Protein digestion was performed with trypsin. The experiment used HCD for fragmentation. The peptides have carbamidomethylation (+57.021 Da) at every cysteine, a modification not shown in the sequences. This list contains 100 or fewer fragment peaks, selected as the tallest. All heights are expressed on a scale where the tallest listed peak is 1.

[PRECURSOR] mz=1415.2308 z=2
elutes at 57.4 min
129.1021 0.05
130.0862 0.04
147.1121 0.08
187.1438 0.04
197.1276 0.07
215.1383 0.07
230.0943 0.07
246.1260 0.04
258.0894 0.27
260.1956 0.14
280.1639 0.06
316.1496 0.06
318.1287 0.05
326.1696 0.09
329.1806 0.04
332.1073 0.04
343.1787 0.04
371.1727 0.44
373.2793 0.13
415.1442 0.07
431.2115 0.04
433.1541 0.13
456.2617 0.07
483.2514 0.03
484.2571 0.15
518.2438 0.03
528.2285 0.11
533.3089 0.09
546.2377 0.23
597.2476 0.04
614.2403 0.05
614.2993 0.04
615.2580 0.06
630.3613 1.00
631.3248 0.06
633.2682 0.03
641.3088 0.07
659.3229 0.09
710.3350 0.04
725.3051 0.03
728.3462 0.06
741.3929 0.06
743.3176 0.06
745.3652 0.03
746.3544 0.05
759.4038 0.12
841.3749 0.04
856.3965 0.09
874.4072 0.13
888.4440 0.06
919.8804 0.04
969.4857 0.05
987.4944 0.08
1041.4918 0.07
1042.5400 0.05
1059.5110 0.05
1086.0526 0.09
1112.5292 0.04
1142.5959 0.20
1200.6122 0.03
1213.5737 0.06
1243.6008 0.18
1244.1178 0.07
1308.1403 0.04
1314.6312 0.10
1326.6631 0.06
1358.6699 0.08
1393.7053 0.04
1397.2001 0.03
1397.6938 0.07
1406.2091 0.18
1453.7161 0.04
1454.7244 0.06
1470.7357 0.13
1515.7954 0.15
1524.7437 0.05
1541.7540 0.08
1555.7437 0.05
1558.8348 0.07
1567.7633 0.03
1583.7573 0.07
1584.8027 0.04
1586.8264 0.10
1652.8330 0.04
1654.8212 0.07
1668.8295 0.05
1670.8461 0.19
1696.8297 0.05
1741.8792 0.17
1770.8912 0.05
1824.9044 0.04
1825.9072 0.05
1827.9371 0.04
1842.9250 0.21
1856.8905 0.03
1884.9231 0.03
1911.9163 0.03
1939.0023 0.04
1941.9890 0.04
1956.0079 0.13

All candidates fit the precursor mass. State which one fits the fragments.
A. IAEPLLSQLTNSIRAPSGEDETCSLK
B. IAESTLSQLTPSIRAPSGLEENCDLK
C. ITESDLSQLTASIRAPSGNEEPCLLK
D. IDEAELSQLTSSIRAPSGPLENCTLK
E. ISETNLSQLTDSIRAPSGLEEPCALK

Final answer: C, ITESDLSQLTASIRAPSGNEEPCLLK. b and y ions matched in the spectrum: 3 for A, 3 for B, 31 for C, 3 for D and 7 for E.

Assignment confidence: 99%
Annotated peaks: 147.1121 y1, 260.1956 y2, 373.2793 y3, 533.3089 y4, 630.3613 y5, 759.4038 y6, 888.4440 y7, 1059.5110 y9, 1243.6008 y11, 1314.6312 y12, 1470.7357 y13, 1670.8461 y15, 1741.8792 y16, 1842.9250 y17, 1956.0079 y18, 1042.5400 y19++, 1086.0526 y20++, 1142.5959 y21++, 1308.1403 y24++, 1358.6699 y25++, 215.1383 b2, 431.2115 b4, 546.2377 b5, 659.3229 b6, 746.3544 b7, 874.4072 b8, 987.4944 b9, 1515.7954 b14, 1586.8264 b15, 1827.9371 b18, 1941.9890 b19, 129.1021 y1-H2O, 130.0862 y1-NH3, 741.3929 y6-H2O, 1041.4918 y9-H2O, 1453.7161 y13-NH3, 1652.8330 y15-H2O, 1824.9044 y17-H2O, 1825.9072 y17-NH3, 1939.0023 y18-NH3, 197.1276 b2-H2O, 326.1696 b3-H2O, 528.2285 b5-H2O, 641.3088 b6-H2O, 728.3462 b7-H2O, 856.3965 b8-H2O, 969.4857 b9-H2O, 187.1438 a2, 518.2438 a5, 631.3248 a6, 1558.8348 a15, 1406.2091 prec-H2O++, 230.0943 internal PC-CO, 258.0894 internal PC, 316.1496 internal SDL, 318.1287 internal TES, 329.1806 internal LSQ, 332.1073 internal ESD, 371.1727 internal PCL, 433.1541 internal TESD, 484.2571 internal PCLL, 614.2403 internal PSGNEE, 1454.7244 y13-NH3 isotope